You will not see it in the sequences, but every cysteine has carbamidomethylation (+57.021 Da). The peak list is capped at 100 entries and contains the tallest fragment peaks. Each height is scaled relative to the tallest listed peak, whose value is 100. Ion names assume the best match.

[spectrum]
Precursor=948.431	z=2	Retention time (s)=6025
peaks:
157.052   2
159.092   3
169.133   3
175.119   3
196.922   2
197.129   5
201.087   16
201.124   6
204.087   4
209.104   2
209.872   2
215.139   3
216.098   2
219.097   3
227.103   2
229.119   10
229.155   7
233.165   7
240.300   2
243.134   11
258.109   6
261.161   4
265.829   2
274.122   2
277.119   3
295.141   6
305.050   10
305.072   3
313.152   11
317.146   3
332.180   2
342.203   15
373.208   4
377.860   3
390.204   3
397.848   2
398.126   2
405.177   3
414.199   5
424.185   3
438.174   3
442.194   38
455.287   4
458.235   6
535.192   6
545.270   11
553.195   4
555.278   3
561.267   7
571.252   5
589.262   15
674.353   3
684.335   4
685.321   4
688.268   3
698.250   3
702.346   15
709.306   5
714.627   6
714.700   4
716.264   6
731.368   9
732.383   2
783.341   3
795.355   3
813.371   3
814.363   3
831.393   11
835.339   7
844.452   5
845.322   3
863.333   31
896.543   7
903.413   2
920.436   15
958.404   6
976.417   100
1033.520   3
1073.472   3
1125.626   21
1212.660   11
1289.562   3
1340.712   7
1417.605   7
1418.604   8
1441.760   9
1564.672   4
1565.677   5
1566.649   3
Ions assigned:
- y2+, 219.097
- y3+, 332.180
- y8+, 920.436
- y9+, 1033.520
- b5+, 438.174
- b6+, 553.195
- b7+, 716.264
- b8+, 863.333
- b9+, 976.417
- b10+, 1073.472
- b13+, 1417.605
- b13++, 709.306
- b14+, 1564.672
- y2-H2O+, 201.087
- y8-NH3+, 903.413
- b6-H2O+, 535.192
- b7-H2O+, 698.250
- b8-H2O+, 845.322
- b9-H2O+, 958.404
- a7+, 688.268
- a8+, 835.339
- internal-PSQ-H2O, 295.141
- internal-PSQ, 313.152
- internal-EFL, 390.204
- internal-QEF, 405.177
- internal-PSQE, 442.194
- internal-PSQEF, 589.262
- internal-PSQEFL, 702.346
- b13+ M+1, 1418.604
- b14+ M+1, 1565.677
First choice: HGAGDDYFIPSQEFLEA (confident)
Modifications: none | Formula: C86H118N20O29 | Theoretical neutral mass: 1894.8374 Da | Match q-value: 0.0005 | Organism: Mus musculus | Cleavage: one end was not made by the enzyme | Residues the ladder does not order: H1-D5, S11-E13, E16-A17

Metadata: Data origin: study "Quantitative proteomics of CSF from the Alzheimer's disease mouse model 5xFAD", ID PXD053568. Material from Mus musculus was analysed. Sample conditions: material: cerebrospinal fluid. The digest was prepared with trypsin. Precursors were fragmented using HCD; instrument: Q Exactive HF.